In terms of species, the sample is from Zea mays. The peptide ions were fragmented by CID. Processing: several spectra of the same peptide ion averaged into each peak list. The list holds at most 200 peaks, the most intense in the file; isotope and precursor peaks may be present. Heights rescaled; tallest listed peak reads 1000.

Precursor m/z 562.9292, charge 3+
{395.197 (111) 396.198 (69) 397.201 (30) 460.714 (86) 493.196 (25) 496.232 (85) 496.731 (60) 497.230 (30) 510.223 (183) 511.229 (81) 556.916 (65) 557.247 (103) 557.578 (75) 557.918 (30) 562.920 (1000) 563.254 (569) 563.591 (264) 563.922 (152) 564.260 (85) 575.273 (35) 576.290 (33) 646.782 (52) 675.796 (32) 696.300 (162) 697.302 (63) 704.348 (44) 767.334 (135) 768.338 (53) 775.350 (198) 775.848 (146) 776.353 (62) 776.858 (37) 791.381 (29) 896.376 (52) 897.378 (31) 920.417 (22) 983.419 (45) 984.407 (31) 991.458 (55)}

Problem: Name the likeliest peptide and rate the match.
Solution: HGRPQQSEAWN(deam)GYR, probability 0.99

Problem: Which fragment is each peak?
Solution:
ion	m/z
y3	395.20
b8++	460.71
y4-NH3	493.20
b9++	496.23
b9++ isotope	496.73
b9++ 2nd isotope	497.23
y4	510.22
y4 isotope	511.23
parent-H2O+++	556.92
parent-NH3+++	557.25
parent-NH3+++ isotope	557.58
parent-NH3+++ 2nd isotope	557.92
parent+++	562.92
parent+++ isotope	563.25
parent+++ 2nd isotope	563.59
parent+++ 3rd isotope	563.92
b5	576.29
b11++	646.78
y5	696.30
y5 isotope	697.30
b6	704.35
y6	767.33
y6 isotope	768.34
y13++	775.35
y13++ isotope	775.85
y13++ 2nd isotope	776.35
y13++ 3rd isotope	776.86
b7	791.38
y7	896.38
y7 isotope	897.38
b8	920.42
b9	991.46